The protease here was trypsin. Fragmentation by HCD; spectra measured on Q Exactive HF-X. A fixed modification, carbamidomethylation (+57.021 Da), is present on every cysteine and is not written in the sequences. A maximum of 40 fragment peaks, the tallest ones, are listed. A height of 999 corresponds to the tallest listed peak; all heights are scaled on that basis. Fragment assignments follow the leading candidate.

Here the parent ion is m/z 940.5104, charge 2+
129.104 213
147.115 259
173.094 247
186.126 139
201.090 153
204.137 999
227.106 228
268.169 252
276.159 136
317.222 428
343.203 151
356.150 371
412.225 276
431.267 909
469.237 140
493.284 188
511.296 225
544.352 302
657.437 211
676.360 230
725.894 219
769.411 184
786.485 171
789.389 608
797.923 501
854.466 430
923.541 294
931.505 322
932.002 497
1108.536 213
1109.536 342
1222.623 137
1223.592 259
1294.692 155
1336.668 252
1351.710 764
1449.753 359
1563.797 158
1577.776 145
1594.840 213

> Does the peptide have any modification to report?
No, none to report.

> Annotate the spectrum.
147.115,y1
204.137,y2
317.222,y3
431.267,y4
544.352,y5
657.437,y6
786.485,y7
923.541,y8
1294.692,y11
1351.710,y12
676.360,y12++
725.894,y13++
769.411,y14++
1594.840,y15
797.923,y15++
854.466,y16++
173.094,b2
343.203,b4
1223.592,b12
1336.668,b13
1449.753,b14
1563.797,b15
129.104,y1-H2O
186.126,y2-H2O
268.169,b3-H2O
412.225,b5-H2O
511.296,b6-H2O
931.505,parent-H2O++
932.002,parent-NH3++
493.284,internal HELI

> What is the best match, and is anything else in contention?
ATIGSVGNEQHELINIGK
Assignment confidence: near certain
Other possibilities: n/a